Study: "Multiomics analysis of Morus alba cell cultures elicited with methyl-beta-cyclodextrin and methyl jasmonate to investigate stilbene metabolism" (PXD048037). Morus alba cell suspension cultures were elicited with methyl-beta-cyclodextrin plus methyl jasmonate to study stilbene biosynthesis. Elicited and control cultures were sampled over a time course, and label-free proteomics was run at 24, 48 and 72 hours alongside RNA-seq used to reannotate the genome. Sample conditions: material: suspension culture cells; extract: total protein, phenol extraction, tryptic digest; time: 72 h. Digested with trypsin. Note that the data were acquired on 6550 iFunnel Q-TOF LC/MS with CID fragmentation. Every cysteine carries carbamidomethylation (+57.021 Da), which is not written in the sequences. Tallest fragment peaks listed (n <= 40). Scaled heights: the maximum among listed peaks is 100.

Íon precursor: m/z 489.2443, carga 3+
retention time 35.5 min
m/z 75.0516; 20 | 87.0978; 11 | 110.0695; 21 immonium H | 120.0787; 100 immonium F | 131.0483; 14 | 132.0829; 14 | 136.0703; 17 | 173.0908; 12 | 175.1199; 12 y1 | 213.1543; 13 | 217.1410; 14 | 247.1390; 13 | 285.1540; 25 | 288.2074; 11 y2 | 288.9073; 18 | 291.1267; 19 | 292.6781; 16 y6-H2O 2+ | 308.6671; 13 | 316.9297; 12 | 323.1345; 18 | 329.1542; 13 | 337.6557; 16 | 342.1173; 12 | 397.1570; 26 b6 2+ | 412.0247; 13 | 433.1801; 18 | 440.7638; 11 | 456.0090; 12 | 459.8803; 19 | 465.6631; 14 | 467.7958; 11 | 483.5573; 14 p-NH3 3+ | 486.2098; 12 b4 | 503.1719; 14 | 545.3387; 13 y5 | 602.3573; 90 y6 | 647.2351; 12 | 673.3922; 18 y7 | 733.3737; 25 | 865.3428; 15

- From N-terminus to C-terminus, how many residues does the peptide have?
  Number of residues: 13.

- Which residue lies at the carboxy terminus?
  Arginine (R).

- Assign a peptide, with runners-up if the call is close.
  YHQGCFAGGTVLR - 90%

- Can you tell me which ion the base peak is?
  At m/z 120.0787 the ion is immonium F, which denotes the immonium ion of phenylalanine.